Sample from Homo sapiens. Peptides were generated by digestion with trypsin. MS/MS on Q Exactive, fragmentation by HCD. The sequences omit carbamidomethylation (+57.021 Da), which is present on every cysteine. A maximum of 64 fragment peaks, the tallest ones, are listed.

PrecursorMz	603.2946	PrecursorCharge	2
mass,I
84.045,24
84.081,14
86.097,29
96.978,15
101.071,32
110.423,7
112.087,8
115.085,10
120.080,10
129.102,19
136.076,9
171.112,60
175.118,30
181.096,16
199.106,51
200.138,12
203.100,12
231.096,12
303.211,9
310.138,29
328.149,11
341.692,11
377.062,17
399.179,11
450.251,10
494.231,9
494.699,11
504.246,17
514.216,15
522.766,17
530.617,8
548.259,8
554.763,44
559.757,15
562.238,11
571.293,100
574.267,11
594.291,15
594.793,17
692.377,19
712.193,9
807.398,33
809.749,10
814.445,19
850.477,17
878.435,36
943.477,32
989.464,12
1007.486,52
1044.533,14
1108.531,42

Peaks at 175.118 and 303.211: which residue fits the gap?
Gap 128.093: lysine (K), residue mass 128.095.

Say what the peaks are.
84.045: immonium E-H2O; 84.081: immonium K-NH3; 86.097: immonium L/I; 112.087: immonium R-NH3; 171.112: a2; 175.118: y1; 181.096: b2-H2O; 199.106: b2; 203.100: internal TE-CO; 231.096: internal TE; 303.211: y2; 310.138: b3-H2O; 328.149: b3; 450.251: y3; 504.246: y8^2+; 514.216: b5; 522.766: y9-CH4SO^2+; 554.763: y9^2+; 571.293: prec-CH4SO^2+; 594.291: prec-H2O^2+; 594.793: prec-NH3^2+; 692.377: y5; 807.398: y6; 878.435: y7; 943.477: y8-CH4SO; 989.464: y8-H2O; 1007.486: y8; 1044.533: y9-CH4SO; 1108.531: y9

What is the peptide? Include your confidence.
PTEADELM(+15.99)KR
Estimated probability: 99%